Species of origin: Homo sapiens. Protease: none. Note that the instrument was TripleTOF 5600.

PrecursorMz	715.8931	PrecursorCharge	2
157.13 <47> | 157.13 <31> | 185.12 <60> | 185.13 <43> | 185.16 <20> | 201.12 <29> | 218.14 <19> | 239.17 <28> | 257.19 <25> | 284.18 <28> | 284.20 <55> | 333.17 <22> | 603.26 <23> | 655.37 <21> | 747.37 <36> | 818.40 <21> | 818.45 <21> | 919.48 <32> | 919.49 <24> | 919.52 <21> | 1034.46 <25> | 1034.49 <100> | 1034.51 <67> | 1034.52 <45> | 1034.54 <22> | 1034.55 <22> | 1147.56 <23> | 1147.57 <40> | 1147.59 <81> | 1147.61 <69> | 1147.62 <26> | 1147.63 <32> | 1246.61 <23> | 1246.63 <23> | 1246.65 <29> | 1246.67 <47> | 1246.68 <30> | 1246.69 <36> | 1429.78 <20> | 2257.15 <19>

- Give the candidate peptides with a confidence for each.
  AIVLDTASDVLDKA [99%]

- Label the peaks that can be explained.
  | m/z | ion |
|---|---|
| 1034.49 | y10 |
| 1147.59 | y11 |
| 284.20 | b3 |
| 185.13 | b2 |
| 747.37 | y7 |
| 919.48 | y9 |
| 157.13 | a2 |
| 201.12 | y2-NH3 |
| 1246.65 | y12 |
| 333.17 | y3 |
| 818.40 | y8 |
| 218.14 | y2 |

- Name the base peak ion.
  Ion y10 is the peak at m/z 1034.49: the last 10 residues (DTASDVLDKA), charge 1+.